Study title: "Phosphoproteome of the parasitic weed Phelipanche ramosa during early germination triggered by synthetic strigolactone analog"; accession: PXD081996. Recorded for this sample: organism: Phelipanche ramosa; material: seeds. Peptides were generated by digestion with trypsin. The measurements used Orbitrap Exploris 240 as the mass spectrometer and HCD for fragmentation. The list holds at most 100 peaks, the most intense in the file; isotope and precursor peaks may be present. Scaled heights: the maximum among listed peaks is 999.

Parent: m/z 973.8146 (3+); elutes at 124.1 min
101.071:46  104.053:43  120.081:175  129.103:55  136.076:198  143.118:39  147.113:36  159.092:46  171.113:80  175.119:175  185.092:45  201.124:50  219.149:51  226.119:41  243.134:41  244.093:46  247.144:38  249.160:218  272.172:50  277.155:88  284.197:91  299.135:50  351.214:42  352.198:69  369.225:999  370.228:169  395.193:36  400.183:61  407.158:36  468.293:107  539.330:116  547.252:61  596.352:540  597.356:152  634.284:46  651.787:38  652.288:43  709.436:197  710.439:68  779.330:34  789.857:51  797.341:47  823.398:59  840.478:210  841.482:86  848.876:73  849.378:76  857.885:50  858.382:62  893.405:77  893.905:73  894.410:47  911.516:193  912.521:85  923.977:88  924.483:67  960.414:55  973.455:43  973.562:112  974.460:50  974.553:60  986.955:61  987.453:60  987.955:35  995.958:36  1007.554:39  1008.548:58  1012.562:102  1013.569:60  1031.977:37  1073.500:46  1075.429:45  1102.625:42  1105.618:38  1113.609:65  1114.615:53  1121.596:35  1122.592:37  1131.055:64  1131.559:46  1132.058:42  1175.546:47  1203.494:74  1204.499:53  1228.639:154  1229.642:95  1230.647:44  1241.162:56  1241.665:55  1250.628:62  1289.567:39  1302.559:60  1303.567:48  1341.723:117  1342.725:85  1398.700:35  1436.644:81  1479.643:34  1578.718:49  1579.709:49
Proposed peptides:
1) YIPSNTFSYYDQVLDTTAMLGAVPPR | 99%
Bonds covered: 17 of 25
Interpreted peaks:
imm Q	101.071
imm M	104.053
imm F	120.081
imm Y	136.076
internal LG-CO	143.118
internal LG	171.113
y1	175.119
internal PS	185.092
internal DQ	244.093
a2	249.160
y2	272.172
b2	277.155
internal PSN	299.135
y3-H2O	351.214
y3-NH3	352.198
y3	369.225
y3 iso1	370.228
internal PSNT	400.183
internal YDQ	407.158
y4	468.293
y5	539.330
internal PSNTF	547.252
y6	596.352
y6 iso1	597.356
internal PSNTFS	634.284
y7	709.436
y7 iso1	710.439
b7	823.398
y8	840.478
y8 iso1	841.482
b8-NH3	893.405
b8-NH3 iso1	894.410
y9	911.516
y9 iso1	912.521
y17++	923.977
y17++ iso1	924.483
y10	1012.562
y10 iso1	1013.569
b9	1073.500
y11	1113.609
y11 iso1	1114.615
y12	1228.639
y12 iso1	1229.642
y12 iso2	1230.647
y13	1341.723
y13 iso1	1342.725
b12	1479.643
b13	1578.718
b13 iso1	1579.709